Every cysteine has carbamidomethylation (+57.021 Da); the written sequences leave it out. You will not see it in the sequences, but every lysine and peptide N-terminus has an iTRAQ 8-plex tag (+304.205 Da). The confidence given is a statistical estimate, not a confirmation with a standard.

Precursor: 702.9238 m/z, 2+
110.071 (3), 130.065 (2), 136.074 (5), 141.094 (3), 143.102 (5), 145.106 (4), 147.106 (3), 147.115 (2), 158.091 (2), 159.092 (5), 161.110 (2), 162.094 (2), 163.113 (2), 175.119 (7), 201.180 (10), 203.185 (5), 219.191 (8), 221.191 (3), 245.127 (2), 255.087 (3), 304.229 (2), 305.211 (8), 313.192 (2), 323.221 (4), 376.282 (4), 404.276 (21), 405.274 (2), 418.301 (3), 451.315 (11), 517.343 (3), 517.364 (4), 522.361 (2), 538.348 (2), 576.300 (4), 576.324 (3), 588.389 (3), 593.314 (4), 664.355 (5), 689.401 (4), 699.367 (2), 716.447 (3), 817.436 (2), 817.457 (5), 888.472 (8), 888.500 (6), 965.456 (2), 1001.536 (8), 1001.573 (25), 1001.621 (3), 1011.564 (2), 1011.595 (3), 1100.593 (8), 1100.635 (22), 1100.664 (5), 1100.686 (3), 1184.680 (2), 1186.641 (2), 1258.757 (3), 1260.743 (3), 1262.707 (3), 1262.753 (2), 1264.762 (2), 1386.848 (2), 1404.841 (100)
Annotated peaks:
* 175.119 = y1 +R
* 576.300 = y6
* 689.401 = y7 +L
* 817.457 = y8 +Q
* 888.500 = y9 +A
* 1001.573 = y10 +L
* 404.276 = b1 +V
* 517.364 = b2 +L
* 716.447 = b4 +AQ
* 158.091 = y1-NH3
* 245.127 = y2-NH3
* 376.282 = a1
* 1404.841 = p
* 305.211 = cleaved tag
Putative IDs:
* VLAQLGGSISR: high, 99%
Modifications: only the fixed ones
Calculated monoisotopic mass: 1403.8403 Da
From protein: Signal recognition particle 54 kDa protein (Ahy_B05g074560, A0A444YZJ2)
Protein positions: 2-12
Neutral mass: 1403.833 Da

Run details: Sample from Arachis hypogaea. Experimental condition: run type: fraction series; material: shell; extract: high-pH reversed-phase peptide fraction; itraq channels: mixed treatment conditions. Proteins were cut into peptides with trypsin. MS/MS acquired on TripleTOF 5600.